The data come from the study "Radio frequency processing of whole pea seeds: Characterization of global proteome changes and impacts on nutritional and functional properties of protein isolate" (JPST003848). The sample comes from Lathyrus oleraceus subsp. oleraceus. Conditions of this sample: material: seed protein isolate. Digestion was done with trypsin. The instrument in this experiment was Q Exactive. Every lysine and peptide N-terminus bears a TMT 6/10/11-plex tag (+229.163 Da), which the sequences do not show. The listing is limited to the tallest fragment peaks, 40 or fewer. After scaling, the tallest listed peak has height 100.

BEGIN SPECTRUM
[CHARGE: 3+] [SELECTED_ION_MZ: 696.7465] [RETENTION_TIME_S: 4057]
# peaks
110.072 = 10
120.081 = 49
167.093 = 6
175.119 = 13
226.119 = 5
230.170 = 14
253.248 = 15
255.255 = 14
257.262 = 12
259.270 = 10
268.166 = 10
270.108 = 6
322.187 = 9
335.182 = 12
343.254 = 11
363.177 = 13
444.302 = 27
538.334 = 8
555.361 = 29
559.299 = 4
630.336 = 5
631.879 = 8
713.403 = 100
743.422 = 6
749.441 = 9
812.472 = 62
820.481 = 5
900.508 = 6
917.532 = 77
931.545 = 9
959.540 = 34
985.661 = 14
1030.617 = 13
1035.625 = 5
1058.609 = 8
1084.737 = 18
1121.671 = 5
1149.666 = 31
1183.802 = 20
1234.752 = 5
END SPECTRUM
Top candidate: no confident match